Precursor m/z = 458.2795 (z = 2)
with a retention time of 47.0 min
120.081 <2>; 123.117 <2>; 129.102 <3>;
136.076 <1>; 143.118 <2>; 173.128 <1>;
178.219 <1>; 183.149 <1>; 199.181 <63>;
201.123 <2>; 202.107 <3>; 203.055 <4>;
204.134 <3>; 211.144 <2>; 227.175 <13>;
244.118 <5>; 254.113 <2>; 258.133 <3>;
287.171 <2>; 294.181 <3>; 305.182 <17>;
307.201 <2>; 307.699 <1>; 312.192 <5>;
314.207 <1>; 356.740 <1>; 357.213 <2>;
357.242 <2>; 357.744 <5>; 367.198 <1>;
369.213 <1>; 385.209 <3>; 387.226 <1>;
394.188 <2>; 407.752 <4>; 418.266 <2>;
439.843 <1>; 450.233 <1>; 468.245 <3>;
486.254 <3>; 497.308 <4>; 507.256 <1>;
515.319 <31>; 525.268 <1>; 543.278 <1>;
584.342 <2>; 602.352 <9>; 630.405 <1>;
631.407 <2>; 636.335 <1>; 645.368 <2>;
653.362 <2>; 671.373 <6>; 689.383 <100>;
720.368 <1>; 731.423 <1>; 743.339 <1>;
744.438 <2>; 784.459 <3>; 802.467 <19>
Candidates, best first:
1. IISSPLTGK - very strong, 99%
Modified residues: none
Formula: C41H74N10O13
Calculated mass: 914.5437 Da
Mass error: +0.8 ppm
Matched intensity: 80%
Bonds covered: 7 of 8
Protein: Ubiquitin carboxyl-terminal hydrolase 36 (USP36, Q9P275)
Residues: 461-469
Protein's organism: Homo sapiens
Observed mass: 914.544 Da
Assigned peaks:
| m/z | ion |
|---|---|
| 129.10 | y1-H2O |
| 183.15 | internal-PL-CO |
| 199.18 | a2 |
| 201.12 | y4-NH3^2 |
| 204.13 | y2 |
| 211.14 | internal-PL |
| 227.18 | b2 |
| 287.17 | y3-H2O |
| 294.18 | internal-PLT-H2O |
| 305.18 | y3 |
| 312.19 | internal-PLT |
| 314.21 | b3 |
| 369.21 | internal-PLTG |
| 385.21 | internal-ISSP |
| 418.27 | y4 |
| 497.31 | y5-H2O |
| 515.32 | y5 |
| 584.34 | y6-H2O |
| 602.35 | y6 |
| 671.37 | y7-H2O |
| 689.38 | y7 |
| 784.46 | y8-H2O |
| 802.47 | y8 |

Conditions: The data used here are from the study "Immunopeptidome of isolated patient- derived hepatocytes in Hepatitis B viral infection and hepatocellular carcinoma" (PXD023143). The biological source of the sample is Homo sapiens. The sample: extract: HLA-I bound peptides (immunoprecipitation). The experiment did not involve protease digestion of the sample. Spectra from Orbitrap Fusion Lumos, fragmentation method HCD.